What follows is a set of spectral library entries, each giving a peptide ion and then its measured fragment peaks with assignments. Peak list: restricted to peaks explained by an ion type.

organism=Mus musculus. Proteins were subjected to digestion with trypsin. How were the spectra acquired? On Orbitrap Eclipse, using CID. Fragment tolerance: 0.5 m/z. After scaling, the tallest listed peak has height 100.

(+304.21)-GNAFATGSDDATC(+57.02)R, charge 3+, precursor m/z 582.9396
335.3  23 [y2] | 433.9  98 [b6²⁺] | 441.3  12 [y8²⁺] | 453.4  100 [b7-H2O²⁺] | 462.4  11 [b7²⁺] | 476.4  12 [b2] | 482.9  45 [y9-H2O²⁺] | 491.9  78 [y9²⁺] | 496.9  21 [b8-H2O²⁺] | 505.9  42 [b8²⁺] |
507.4  24 [y4] | 527.4  22 [y10²⁺] | 547.6  88 [b3] | 563.5  18 [b9²⁺] | 620.9  14 [b10²⁺] | 622.4  31 [y5] | 656.4  34 [b11²⁺] | 706.9  36 [b12²⁺] | 737.4  44 [y6] | 738.5  5 [y6+i] |
765.6  83 [b5] | 766.5  5 [b5+i] | 778.0  10 [b13-H2O²⁺] | 824.5  65 [y7] | 863.5  27 [y8-H2O] | 866.7  20 [b6] | 881.5  70 [y8] | 982.6  39 [y9] | 1053.7  13 [y10]
How sure: secure, 99%

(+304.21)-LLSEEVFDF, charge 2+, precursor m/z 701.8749
281.2  8 [y2] | 428.2  28 [y3] | 527.3  7 [y4] | 531.5  13 [b2] | 747.4  8 [b4] | 876.6  46 [b5] | 975.7  100 [b6] | 1122.7  29 [b7] | 1237.6  20 [b8]
How sure: secure, 99%

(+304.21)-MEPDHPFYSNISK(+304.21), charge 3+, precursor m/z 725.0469
451.5  24 [y1] | 458.1  9 [b5²⁺] | 506.3  7 [b6²⁺] | 538.5  86 [y2] | 539.6  9 [y2+i] | 565.6  32 [b2] | 579.9  32 [b7²⁺] | 630.5  54 [y8²⁺] | 651.6  24 [y3] | 661.5  46 [b8²⁺] |
696.0  24 [b9-H2O²⁺] | 698.9  29 [y9²⁺] | 705.3  25 [b9²⁺] | 762.0  45 [b10²⁺] | 765.6  28 [y4] | 777.5  26 [b4] | 805.4  21 [y11²⁺] | 818.6  100 [b11²⁺] | 852.7  65 [y5] | 862.2  24 [b12²⁺] |
914.6  89 [b5] | 1015.8  35 [y6] | 1259.8  9 [y8]
How sure: secure, 99%